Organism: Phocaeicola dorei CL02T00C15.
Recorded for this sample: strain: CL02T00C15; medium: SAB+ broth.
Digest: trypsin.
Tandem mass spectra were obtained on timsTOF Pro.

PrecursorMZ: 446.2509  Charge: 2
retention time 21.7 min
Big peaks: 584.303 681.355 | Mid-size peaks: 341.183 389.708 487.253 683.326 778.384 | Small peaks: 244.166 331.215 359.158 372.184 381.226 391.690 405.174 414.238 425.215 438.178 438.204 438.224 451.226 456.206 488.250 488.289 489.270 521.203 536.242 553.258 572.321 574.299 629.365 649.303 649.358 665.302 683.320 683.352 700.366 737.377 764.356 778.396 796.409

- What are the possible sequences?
  1. LPPPPENK [99%]

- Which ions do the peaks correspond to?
  y6²⁺ = 341.183, y3-H2O = 372.184, y7²⁺ = 389.708, y4 = 487.253, y5 = 584.303, y6 = 681.355, y7 = 778.396

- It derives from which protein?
  Biopolymer transporter ExbD (FSA04_08125, A0A5C6LBT9), residues 43 to 50 (other genes whose proteins hold it: 1).

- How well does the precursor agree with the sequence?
  That is an error of +1.2 ppm, since the calculated m/z is 446.2504.

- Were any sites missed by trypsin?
  None.

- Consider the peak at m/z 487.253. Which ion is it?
  The peak at m/z 487.253 belongs to y4, i.e. the last 4 residues (PENK), charge 1+.